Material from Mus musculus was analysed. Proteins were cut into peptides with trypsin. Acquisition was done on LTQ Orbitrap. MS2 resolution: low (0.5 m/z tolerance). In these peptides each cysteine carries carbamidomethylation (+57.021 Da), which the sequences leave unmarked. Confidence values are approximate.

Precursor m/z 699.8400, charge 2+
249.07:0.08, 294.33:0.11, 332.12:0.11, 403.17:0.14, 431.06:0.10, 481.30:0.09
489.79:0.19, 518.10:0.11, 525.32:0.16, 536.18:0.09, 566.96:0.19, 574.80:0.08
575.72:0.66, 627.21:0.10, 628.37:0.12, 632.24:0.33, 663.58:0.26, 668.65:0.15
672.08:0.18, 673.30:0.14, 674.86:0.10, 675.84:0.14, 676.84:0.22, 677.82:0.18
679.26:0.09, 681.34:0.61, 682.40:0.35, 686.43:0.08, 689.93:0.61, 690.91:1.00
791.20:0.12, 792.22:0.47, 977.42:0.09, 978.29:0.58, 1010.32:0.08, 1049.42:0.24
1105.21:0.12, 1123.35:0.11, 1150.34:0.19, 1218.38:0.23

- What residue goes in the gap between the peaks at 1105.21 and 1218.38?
  They sit 113.17 apart, and that matches leucine or isoleucine (L/I) (residue mass 113.08).

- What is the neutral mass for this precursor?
  Subtract 1.00728 from the m/z and multiply the result by 2: 1397.665 Da.

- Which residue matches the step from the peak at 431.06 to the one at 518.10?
  A gap of 87.04 fits serine (S), residue mass 87.03.

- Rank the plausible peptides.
  TFTAWCNSHLR[Label:13C(6)]
Estimated confidence: 0.99

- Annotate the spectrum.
  y3: 431.06
y4: 518.10
y5: 632.24
y6: 792.22
y7: 978.29
y7++: 489.79
y8: 1049.42
y8++: 525.32
y9: 1150.34
y9++: 575.72
b2: 249.07
b9: 1105.21
b10: 1218.38
b3-H2O: 332.12
b4-H2O: 403.17
precursor-H2O++: 690.91

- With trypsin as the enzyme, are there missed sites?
  None.

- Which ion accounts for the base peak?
  The annotation at m/z 690.91 is precursor-H2O++, which stands for the whole peptide after loss of water.

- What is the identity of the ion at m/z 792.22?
  Peak m/z 792.22 -> y6: the last 6 residues (CNSHLR), charge 1+.

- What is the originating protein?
  Alpha-actinin-1 (Actn1, Q7TPR4), residues 36 to 46; it is shared, with other genes numbering 3.